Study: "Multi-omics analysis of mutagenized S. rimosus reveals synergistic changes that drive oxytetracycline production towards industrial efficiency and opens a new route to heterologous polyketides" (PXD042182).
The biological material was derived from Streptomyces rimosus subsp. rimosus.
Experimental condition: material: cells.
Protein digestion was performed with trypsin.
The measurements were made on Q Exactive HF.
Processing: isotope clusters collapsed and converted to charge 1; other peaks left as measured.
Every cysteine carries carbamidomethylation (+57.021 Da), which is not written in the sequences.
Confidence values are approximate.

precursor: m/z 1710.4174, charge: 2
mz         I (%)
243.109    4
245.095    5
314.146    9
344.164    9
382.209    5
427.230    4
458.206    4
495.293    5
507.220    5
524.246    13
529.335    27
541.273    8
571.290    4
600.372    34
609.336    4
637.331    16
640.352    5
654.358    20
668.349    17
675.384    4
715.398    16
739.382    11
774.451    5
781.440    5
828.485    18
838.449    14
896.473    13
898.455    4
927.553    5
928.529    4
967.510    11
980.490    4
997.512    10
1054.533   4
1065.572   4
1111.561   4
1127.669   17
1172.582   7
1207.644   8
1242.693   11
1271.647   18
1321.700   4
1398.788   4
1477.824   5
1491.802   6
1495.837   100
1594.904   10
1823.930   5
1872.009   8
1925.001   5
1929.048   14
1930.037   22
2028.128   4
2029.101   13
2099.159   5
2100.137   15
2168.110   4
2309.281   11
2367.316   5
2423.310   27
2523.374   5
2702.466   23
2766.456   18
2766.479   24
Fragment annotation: 243.11 b3, 245.10 internal-PM(ox), 314.15 b4, 344.16 internal-PM(ox)V, 427.23 b5, 458.21 internal-PM(ox)VGG, 524.25 b6-NH3, 529.34 y5, 541.27 b6, 600.37 y6, 637.33 b7-NH3, 654.36 b7, 715.40 y7, 828.49 y8, 898.46 b9, 927.55 y9, 980.49 b10-NH3, 997.51 b10, 1054.53 b11, 1111.56 b12, 1127.67 y11, 1242.69 y12, 1321.70 b14, 1398.79 y14, 1477.82 y15-H2O, 1491.80 b16, 1495.84 y15, 1594.90 y16, 1872.01 y18, 1925.00 b20, 1929.05 y19, 1930.04 y19 isotope, 2099.16 y21, 2309.28 y23, 2423.31 y25, 2702.47 y28-CH4SO, 2766.48 y28
Possible sequences:
1. GGQAINLPM(ox)VGGPIAVGYNVPGVDSLVLDAPTLAK (99%)
Molecular formula: C153H251N39O47S; Calculated mass: 3418.8170 Da; Precursor mass error: +0.9 ppm; Matched intensity: 70%; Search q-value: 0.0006; Species: Streptomyces rimosus; Precursor neutral mass: 3418.820 Da